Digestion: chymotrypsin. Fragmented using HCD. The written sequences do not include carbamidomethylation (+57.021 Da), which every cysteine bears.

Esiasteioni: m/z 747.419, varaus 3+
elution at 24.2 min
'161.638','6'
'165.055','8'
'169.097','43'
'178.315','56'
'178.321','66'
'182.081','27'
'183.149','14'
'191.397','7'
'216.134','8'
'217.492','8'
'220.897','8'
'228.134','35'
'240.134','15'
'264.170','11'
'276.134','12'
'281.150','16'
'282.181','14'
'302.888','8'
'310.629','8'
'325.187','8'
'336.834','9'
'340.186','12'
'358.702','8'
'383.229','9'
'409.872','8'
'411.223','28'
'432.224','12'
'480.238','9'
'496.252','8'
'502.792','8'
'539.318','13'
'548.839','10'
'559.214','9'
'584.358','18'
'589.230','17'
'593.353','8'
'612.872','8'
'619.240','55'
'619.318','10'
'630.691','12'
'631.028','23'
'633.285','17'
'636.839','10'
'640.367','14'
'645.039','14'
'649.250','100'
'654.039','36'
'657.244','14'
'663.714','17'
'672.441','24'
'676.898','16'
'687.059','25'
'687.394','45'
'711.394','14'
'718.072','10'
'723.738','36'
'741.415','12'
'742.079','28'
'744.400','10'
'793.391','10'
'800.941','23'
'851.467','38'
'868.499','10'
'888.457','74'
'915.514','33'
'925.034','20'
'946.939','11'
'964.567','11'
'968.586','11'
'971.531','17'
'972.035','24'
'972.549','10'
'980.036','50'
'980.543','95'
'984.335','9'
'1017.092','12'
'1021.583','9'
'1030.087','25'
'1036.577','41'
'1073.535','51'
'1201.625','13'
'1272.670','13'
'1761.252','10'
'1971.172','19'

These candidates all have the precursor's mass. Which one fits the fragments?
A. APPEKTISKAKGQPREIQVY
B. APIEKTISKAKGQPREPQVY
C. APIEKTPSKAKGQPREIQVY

APIEKTISKAKGQPREPQVY, listed as B. Matched b and y ions stand at 6 for A, 24 for B and 14 for C.

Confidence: 99%
Explained peaks:
mz,ion
169.097,b2
182.081,y1
216.134,internal SK
228.134,internal QV
264.170,b3-H2O
281.150,y2
282.181,b3
325.187,internal PQV
340.186,internal PIE
383.229,a4
411.223,b4
539.318,b5
584.358,b11++
612.872,b12++
636.839,y11++
640.367,b6
676.898,b13++
723.738,y19+++
741.415,parent-H2O+++
744.400,y13++
800.941,y14++
851.467,y15++
888.457,y7
915.514,y16++
968.586,b9
972.035,b18-NH3++
980.036,y17++
980.543,b18++
1030.087,b19++
1036.577,y18++
1073.535,y9
1201.625,y10
1272.670,y11